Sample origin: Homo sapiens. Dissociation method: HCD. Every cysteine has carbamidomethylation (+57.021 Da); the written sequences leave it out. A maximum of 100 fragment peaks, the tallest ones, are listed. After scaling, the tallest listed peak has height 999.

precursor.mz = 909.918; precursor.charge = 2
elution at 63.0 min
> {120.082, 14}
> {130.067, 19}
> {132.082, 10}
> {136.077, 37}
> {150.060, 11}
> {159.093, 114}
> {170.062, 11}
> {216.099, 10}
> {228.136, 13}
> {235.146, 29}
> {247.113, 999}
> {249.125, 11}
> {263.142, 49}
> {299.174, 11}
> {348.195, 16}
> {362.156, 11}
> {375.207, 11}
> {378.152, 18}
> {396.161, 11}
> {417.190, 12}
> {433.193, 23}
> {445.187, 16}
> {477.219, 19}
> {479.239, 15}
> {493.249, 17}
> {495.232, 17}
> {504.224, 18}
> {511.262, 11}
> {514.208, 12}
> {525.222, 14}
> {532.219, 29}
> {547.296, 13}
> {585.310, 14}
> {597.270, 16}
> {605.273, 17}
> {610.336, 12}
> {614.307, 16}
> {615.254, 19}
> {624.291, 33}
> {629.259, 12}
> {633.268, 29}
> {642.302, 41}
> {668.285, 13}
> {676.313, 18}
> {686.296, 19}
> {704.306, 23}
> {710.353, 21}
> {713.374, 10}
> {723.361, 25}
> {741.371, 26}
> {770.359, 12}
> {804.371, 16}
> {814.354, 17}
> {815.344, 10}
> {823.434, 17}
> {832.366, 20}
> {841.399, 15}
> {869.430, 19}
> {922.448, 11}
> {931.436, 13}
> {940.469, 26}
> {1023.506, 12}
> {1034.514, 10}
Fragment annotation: [(150.06, "y1 +M"), (247.11, "y2 +P"), (433.19, "y3 +W"), (263.14, "b2 +VY"), (495.23, "b4 +MT"), (642.30, "b5 +F"), (741.37, "b6 +V"), (869.43, "b7 +Q"), (940.47, "b8 +A"), (477.22, "b4-H2O"), (624.29, "b5-H2O"), (723.36, "b6-H2O"), (1023.51, "b9-H2O"), (235.15, "a2"), (614.31, "a5"), (713.37, "a6"), (228.14, "int. VQ"), (249.13, "int. TF"), (299.17, "int. VQA"), (348.20, "int. TFV"), (375.21, "int. FVQ"), (378.15, "int. YMT-H2O"), (396.16, "int. YMT"), (479.24, "int. MTFV"), (120.08, "imm F"), (136.08, "imm Y"), (159.09, "imm W")]
ID: VYMTFVQATSSGGGWPM (very strong, 99%)
Calculated mass: 1817.8117 Da
Explained intensity: 74%
Protein: Spermatogenesis-associated protein 20 (SPATA20, Q8TB22)
Protein's organism: Homo sapiens
Neutral mass: 1817.821 Da